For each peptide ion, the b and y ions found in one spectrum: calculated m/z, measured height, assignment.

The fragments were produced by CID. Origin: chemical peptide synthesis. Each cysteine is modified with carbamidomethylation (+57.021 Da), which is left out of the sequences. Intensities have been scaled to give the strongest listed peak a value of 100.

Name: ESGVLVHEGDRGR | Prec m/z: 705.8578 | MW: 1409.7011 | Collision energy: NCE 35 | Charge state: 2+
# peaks
232.140/23 [y2]
345.170/11 [y6++]
373.172/3 [b4]
388.242/67 [y3]
413.699/4 [y7++]
454.727/5 [b9++]
463.234/5 [y8++]
486.256/7 [b5]
503.268/6 [y4]
512.241/6 [b10++]
560.290/14 [y5]
569.310/7 [y10++]
585.324/14 [b6]
590.291/3 [b11++]
597.821/13 [y11++]
618.802/4 [b12++]
641.337/100 [y12++]
689.333/25 [y6]
722.383/12 [b7]
826.391/7 [y7]
851.426/36 [b8]
908.447/12 [b9]
925.460/2 [y8]
1023.474/54 [b10]
1038.544/2 [y9]
1137.612/1 [y10]
1179.575/7 [b11]
1236.597/3 [b12]
1281.666/10 [y12]

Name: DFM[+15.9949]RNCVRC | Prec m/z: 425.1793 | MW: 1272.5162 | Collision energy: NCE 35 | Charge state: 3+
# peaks
168.078/1 [y2++]
179.048/3 [y1]
263.103/8 [b2]
283.623/2 [b4++]
297.628/3 [y4++]
335.150/15 [y2]
340.645/7 [b5++]
354.649/2 [y5++]
410.138/8 [b3]
432.700/15 [y6++]
434.218/16 [y3]
470.194/3 [b7++]
506.218/100 [y7++]
548.245/7 [b8++]
566.239/1 [b4]
579.752/1 [y8++]
594.249/5 [y4]
680.282/2 [b5]
708.292/1 [y5]
840.313/1 [b6]
864.393/1 [y6]
939.381/1 [b7]

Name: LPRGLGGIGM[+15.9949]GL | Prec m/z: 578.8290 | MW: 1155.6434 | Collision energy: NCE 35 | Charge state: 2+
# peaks
189.123/3 [y2]
211.144/1 [b2]
326.200/1 [b7++]
336.159/10 [y3]
367.245/9 [b3]
382.742/1 [b8++]
393.180/23 [y4]
411.253/4 [b9++]
424.267/4 [b4]
484.771/45 [b10++]
506.264/7 [y5]
513.282/44 [b11++]
522.287/68 [y11++]
537.351/48 [b5]
563.286/9 [y6]
594.372/15 [b6]
620.307/19 [y7]
651.394/17 [b7]
733.391/2 [y8]
764.478/100 [b8]
790.413/8 [y9]
821.499/24 [b9]
946.514/6 [y10]
968.535/8 [b10]
1025.556/3 [b11]
1043.567/3 [y11]

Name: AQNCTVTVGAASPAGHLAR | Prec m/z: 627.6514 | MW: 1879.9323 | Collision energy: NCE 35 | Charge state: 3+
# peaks
200.103/3 [b2]
246.156/1 [y2]
248.653/1 [y4++]
277.164/1 [y5++]
312.682/1 [y6++]
314.146/1 [b3]
359.240/1 [y3]
361.209/4 [y7++]
404.725/3 [y8++]
440.243/1 [y9++]
474.177/2 [b4]
475.762/1 [y10++]
496.299/1 [y4]
504.273/6 [y11++]
553.320/3 [y5]
553.807/3 [y12++]
575.224/1 [b5]
604.331/10 [y13++]
624.358/1 [y6]
653.865/6 [y14++]
674.293/1 [b6]
704.389/13 [y15++]
721.410/12 [y7]
761.857/1 [b16++]
775.340/1 [b7]
784.404/15 [y16++]
808.442/6 [y8]
818.399/1 [b17++]
841.426/100 [y17++]
853.918/1 [b18++]
874.409/1 [b8]
879.480/3 [y9]
931.430/1 [b9]
950.517/1 [y10]
1002.467/1 [b10]
1007.538/3 [y11]
1073.504/1 [b11]
1106.607/1 [y12]
1160.536/1 [b12]
1207.654/1 [y13]
1306.723/1 [y14]
1385.648/1 [b15]
1407.770/1 [y15]